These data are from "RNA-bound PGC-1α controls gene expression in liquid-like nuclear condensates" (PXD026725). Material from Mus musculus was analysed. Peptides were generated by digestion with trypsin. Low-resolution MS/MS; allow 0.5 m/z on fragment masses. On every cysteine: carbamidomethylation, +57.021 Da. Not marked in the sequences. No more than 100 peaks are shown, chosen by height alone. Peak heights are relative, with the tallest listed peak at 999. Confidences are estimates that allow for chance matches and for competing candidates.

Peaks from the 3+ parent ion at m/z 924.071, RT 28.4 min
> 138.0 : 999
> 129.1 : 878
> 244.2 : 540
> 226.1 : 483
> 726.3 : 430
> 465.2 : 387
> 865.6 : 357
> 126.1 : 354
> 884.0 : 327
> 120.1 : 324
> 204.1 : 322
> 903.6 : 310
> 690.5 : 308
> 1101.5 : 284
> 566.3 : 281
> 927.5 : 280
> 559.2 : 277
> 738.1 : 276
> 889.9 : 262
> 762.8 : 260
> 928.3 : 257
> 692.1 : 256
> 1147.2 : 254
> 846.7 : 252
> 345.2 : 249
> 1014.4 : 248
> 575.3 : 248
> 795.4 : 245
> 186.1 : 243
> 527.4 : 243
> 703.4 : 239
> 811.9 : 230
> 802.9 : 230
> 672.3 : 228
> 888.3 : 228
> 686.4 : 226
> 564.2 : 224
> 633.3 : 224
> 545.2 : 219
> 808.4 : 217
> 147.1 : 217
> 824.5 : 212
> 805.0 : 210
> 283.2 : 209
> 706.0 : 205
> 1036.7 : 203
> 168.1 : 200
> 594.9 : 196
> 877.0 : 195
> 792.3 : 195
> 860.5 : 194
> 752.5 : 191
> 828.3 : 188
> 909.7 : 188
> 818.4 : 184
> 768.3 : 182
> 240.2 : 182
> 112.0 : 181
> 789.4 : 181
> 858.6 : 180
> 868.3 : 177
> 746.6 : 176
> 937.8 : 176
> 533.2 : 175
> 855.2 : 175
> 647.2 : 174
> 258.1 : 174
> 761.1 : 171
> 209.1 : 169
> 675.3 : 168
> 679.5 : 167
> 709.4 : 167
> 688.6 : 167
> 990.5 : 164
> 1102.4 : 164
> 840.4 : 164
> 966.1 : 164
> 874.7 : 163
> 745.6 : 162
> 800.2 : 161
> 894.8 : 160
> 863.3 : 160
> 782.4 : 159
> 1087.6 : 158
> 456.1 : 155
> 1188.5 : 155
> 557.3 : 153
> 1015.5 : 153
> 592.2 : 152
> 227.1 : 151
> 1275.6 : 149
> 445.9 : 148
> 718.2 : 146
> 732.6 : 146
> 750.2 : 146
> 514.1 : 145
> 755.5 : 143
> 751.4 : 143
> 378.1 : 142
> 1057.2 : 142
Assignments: y1 at 147.1, y4 at 378.1, y5 at 465.2, y6 at 566.3, y7 at 726.3, y8 at 840.4, y9 at 927.5, y10 at 1014.4, y11 at 1101.5, y12 at 1188.5, y12++ at 594.9, y13 at 1275.6, b2 at 244.2, b3 at 345.2, b7 at 703.4, b19++ at 966.1, y1-H2O at 129.1, y7-NH3 at 709.4, b2-H2O at 226.1, b7-NH3 at 686.4, F immonium at 120.1, y11 13C at 1102.4
Peptide matches:
#1 DKTEASAKDSFIDSSSSSSNCTSGSSK (high)
Molecular formula: C108H176N32O51S; Monoisotopic mass: 2769.1883 Da; Intensity explained: 28%; Bonds covered: 14 of 26; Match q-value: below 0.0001; Taxon: Mus musculus; Observed mass: 2769.191 Da